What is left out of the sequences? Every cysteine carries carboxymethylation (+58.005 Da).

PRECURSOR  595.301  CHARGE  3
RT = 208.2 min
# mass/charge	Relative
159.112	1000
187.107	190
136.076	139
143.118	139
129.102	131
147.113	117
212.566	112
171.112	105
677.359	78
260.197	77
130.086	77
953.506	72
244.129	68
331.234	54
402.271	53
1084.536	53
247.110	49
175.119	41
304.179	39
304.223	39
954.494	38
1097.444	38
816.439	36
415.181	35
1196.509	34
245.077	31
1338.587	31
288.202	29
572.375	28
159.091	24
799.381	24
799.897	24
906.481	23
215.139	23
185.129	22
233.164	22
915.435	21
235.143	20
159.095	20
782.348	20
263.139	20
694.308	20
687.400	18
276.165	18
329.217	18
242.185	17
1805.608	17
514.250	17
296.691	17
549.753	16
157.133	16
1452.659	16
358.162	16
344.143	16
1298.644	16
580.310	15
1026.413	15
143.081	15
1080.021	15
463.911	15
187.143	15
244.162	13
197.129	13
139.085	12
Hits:
* SVGLEDVMHEDAVAALK (99%)
Modified residues: none
Intensity explained: 67%
Backbone bonds with an ion: 12 of 16
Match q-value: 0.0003
Specificity: one end was not made by the enzyme
Order not shown by the fragments: S1-V2, L4-E5, D6-V7, A12-V13
Assigned peaks: 159.112 a2, 187.107 b2, 143.118 int. GL-CO, 129.102 y1-H2O, 147.113 y1, 171.112 int. GL, 260.197 y2, 130.086 y1-NH3, 953.506 y9, 244.129 b3, 331.234 y3, 402.271 y4, 1084.536 y10, 816.439 y8, 415.181 int. GLED, 245.077 int. ED, 572.375 y6, 185.129 int. AL, 687.400 y7, 242.185 y2-H2O, 157.133 int. AL-CO, 358.162 int. LED, 344.143 int. EDV, 1298.644 y12, 143.081 int. AA

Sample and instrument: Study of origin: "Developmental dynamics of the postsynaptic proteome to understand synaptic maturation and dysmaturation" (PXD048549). Species listed for the study: Callithrix jacchus and Mus musculus. The study tracks how the protein composition of the postsynaptic density changes during brain development in mice (2 to 12 weeks) and common marmosets (0 to 24 months) using label-free proteomics of purified postsynaptic density fractions. This dataset holds a single marmoset brain run, so it supports no within-dataset comparison. The sample: health: normal; time: adult; extract: postsynaptic density fraction. Proteins were proteolysed with trypsin. MS2 spectra: HCD, acquired on Q Exactive HF-X.